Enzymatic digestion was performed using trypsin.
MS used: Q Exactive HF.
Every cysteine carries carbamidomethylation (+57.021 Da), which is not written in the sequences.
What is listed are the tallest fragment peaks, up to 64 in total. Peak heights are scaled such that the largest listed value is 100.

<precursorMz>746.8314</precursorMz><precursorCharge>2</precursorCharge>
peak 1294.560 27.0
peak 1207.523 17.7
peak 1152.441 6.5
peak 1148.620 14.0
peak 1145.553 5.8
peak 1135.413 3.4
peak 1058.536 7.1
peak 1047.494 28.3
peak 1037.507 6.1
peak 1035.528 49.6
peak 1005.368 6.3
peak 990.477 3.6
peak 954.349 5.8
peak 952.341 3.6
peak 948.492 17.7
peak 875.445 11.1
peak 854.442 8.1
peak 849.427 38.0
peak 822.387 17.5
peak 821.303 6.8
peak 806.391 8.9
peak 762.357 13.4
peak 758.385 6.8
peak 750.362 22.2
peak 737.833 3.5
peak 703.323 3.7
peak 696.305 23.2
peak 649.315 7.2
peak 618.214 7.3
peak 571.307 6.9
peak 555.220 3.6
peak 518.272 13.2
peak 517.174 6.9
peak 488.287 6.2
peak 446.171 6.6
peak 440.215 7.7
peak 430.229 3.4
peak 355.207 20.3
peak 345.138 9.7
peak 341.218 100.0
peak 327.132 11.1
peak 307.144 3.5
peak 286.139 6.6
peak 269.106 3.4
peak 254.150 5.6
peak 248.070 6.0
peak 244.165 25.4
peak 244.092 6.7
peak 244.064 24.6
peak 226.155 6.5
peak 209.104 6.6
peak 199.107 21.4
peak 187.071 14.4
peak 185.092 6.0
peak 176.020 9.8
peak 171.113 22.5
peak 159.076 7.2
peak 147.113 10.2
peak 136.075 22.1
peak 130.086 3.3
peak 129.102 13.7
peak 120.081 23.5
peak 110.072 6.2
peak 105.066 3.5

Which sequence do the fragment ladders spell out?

Precursor m/z 746.8314 at 2+ works out to 1491.648 Da neutral mass.

Stepping through the y ions from the C-terminus, beginning from water plus a proton (19.018):
y1 147.113: +128.095 = K
y2 244.165: +97.052 = P
y3 341.218: +97.053 = P
y4 488.287: +147.069 = F
y6 762.357: +274.070 = a gap (could be C(+57.02) + N, in either order)
y7 875.445: +113.088 = L/I
y8 990.477: +115.032 = D
y9 1047.494: +57.017 = G
y10 1207.523: +160.029 = C(+57.02)
y11 1294.560: +87.037 = S
From: last y ion; to: whole peptide (MH+); difference: 198.10 = a gap (could be P + T, in either order)

Take a proton (1.007) as the start and read the b series from the N-terminus:
b2 199.107: +198.100 = a gap (could be P + T, in either order)
b3 286.139: +87.032 = S
b4 446.171: +160.032 = C(+57.02)
b6 618.214: +172.043 = a gap (could be D + G, in either order)
b(n) 1005.368: +387.154 = an open gap
b(n) 1152.441: +147.073 = F
What is left from the last b ion to MH+ less water: 322.20 = an open gap

Combined: <gap 198.100>SCGDL<gap 274.070>FPPK. These steps give only the mass of each gap. Each L may be isoleucine.

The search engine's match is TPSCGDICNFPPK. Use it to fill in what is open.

198.100 Da is TP, whose residues add up to 198.100.
274.070 Da is C(cam)N, whose residues add up to 274.074.
Calculated mass 1491.649 Da; observed 1491.648 Da.

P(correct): 0.99
Peaks accounted for:
- 147.11: y1+
- 244.17: y2+
- 341.22: y3+
- 488.29: y4+
- 762.36: y6+
- 875.45: y7+
- 990.48: y8+
- 1047.49: y9+
- 1207.52: y10+
- 1294.56: y11+
- 696.31: y12++
- 199.11: b2+
- 286.14: b3+
- 446.17: b4+
- 618.21: b6+
- 1005.37: b9+
- 1152.44: b10+
- 129.10: y1-H2O+
- 130.09: y1-NH3+
- 226.16: y2-H2O+
- 1135.41: b10-NH3+
- 171.11: a2+
- 737.83: p-H2O++
- 185.09: internal-PS
- 248.07: internal-SC
- 517.17: internal-PSCGD
- 120.08: imm(F)